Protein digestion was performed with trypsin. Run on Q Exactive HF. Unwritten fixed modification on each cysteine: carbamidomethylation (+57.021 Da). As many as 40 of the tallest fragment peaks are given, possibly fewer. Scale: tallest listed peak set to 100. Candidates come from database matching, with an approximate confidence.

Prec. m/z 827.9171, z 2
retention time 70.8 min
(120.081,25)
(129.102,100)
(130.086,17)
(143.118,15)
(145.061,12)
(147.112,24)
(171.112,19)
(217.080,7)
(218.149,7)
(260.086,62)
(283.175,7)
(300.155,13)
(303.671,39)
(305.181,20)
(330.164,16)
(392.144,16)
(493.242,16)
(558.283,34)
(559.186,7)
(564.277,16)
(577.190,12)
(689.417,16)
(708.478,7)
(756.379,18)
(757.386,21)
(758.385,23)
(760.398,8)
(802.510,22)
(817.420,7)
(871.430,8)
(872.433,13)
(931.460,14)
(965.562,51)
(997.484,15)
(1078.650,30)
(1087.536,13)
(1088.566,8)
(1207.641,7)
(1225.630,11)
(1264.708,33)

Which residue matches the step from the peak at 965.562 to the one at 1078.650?
The residue mass of leucine or isoleucine (L/I) is 113.084, which matches the gap of 113.088.

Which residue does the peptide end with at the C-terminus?
Lysine, i.e. K.

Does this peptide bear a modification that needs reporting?
None.

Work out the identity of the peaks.
129.102 -> y1-H2O, 130.086 -> y1-NH3, 145.061 -> b2, 147.112 -> y1, 260.086 -> b3, 300.155 -> int. GEL, 577.190 -> b6, 689.417 -> y6, 965.562 -> y8, 1078.650 -> y9, 1264.708 -> y11

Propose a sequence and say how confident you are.
SGDMGELYLETALKK, probability 90%

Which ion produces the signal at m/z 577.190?
The peak at m/z 577.190 is b6: the first 6 residues (SGDMGE), charge 1+.

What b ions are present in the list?
b2, b3 and b6.

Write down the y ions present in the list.
y1, y6, y8, y9 and y11.

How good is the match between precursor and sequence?
m/z calculated: 827.9215. Resulting error: -5.3 ppm.